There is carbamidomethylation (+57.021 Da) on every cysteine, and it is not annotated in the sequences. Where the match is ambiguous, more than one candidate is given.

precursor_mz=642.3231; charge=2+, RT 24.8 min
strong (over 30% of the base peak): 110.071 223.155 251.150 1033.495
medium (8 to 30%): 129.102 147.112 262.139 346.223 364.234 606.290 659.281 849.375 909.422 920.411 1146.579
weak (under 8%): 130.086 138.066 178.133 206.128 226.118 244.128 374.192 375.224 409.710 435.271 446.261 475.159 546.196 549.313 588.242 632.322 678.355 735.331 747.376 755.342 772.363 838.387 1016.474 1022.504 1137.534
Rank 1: HIIANECAIDK 50%; else HLIANECAIDK 50%
Neutral mass: 1282.632 Da
Marked peaks for the first candidate: 110.071 imm. H, 129.102 y1-H2O, 130.086 y1-NH3, 147.112 y1, 223.155 a2, 244.128 y2-H2O, 251.150 b2, 262.139 y2, 346.223 b3-H2O, 364.234 b3, 375.224 y3, 435.271 b4, 446.261 y4, 475.159 ANEC internal, 549.313 b5, 606.290 y5, 678.355 b6, 735.331 y6, 838.387 b7, 849.375 y7, 909.422 b8, 920.411 y8, 1016.474 y9-NH3, 1022.504 b9, 1033.495 y9, 1137.534 b10, 1146.579 y10

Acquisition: Species: Prevotella intermedia ATCC 25611 = DSM 20706. The sample: strain: ATCC 25611. Digestion: trypsin. Spectrometer: Orbitrap Fusion Lumos.